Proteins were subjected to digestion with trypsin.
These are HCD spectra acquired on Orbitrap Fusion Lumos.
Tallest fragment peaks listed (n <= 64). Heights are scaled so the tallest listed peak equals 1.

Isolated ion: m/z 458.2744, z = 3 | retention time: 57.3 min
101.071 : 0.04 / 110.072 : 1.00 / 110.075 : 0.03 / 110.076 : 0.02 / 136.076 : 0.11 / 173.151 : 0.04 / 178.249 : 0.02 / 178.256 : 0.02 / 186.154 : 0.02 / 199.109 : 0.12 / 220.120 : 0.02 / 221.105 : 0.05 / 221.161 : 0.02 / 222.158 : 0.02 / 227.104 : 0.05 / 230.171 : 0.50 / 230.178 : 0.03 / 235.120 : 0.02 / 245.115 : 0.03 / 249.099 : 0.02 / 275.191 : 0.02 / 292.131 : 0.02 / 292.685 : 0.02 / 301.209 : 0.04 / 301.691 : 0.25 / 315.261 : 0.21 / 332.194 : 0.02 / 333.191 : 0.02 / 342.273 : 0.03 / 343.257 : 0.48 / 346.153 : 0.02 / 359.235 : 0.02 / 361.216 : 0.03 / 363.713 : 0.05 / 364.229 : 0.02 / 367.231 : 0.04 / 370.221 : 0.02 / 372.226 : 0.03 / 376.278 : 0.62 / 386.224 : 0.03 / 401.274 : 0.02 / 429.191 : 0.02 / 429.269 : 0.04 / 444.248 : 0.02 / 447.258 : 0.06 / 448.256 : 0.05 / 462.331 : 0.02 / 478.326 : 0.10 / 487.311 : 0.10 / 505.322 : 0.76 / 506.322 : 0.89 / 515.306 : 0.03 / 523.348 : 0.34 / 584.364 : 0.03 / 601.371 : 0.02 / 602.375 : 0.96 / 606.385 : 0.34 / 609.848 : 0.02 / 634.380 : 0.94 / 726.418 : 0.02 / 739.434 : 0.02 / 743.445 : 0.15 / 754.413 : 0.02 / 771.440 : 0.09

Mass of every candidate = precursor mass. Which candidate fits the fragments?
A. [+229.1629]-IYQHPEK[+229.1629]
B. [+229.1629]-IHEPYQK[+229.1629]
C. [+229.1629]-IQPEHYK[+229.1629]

Answer: A

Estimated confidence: almost certain
Identified fragments:
m/z 376.278: y1 +K[+229.1629]
m/z 505.322: y2 +E
m/z 602.375: y3 +P
m/z 301.691: y3++
m/z 739.434: y4 +H
m/z 370.221: y4++
m/z 343.257: b1 +[+229.1629]-I
m/z 506.322: b2 +Y
m/z 634.380: b3 +Q
m/z 771.440: b4 +H
m/z 386.224: b4++
m/z 487.311: y2-H2O
m/z 584.364: y3-H2O
m/z 292.685: y3-H2O++
m/z 361.216: y4-H2O++
m/z 754.413: b4-NH3
m/z 315.261: a1
m/z 478.326: a2
m/z 606.385: a3
m/z 743.445: a4
m/z 199.109: PE-CO internal
m/z 227.104: PE internal
m/z 235.120: HP internal
m/z 292.131: YQ internal
m/z 429.191: YQH internal
m/z 101.071: Q immonium
m/z 110.072: H immonium
m/z 136.076: Y immonium
m/z 230.171: whole tag